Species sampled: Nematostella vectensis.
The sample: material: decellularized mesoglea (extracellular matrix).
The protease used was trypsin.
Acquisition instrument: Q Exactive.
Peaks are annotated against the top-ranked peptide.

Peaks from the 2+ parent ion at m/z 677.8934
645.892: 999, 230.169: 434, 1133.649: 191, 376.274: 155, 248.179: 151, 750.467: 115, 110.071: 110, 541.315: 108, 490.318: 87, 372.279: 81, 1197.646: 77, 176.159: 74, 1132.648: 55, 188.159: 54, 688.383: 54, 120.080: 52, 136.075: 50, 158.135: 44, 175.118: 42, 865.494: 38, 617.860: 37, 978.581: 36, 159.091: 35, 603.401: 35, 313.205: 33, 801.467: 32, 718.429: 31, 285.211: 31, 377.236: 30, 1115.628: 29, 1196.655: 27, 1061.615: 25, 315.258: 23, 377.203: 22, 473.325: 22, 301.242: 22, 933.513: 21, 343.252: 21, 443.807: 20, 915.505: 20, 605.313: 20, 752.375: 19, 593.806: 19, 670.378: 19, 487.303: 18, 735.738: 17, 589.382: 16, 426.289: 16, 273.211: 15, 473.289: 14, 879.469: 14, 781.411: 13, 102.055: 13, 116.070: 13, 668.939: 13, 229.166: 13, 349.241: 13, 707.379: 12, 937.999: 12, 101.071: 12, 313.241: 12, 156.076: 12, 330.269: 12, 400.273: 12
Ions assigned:
- 645.892: p-CH4SO^2+
- 230.169: tag ion
- 376.274: y(1)
- 750.467: y(4)
- 541.315: b(3)-CH4SO
- 490.318: y(2)
- 688.383: b(4)-CH4SO
- 120.080: Imm-F
- 865.494: y(5)
- 978.581: y(6)
- 603.401: y(3)
- 801.467: b(5)-CH4SO
- 377.203: b(1)
- 915.505: b(6)-CH4SO
- 605.313: b(3)
- 752.375: b(4)
- 426.289: b(2)-CH4SO
- 473.289: y(2)-NH3
Call: [TMT6plex]-M[Oxidation]IDFLNK[TMT6plex]
How sure: 0.99
Alternative assignments: none
Modifications: a TMT 6/10/11-plex tag on the N-terminus, oxidation on M1 and a TMT 6/10/11-plex tag on K7
Elemental formula: C56[13C]8H105N11[15N]2O16S
Calculated mass: 1353.7732 Da
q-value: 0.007
Species: Nematostella vectensis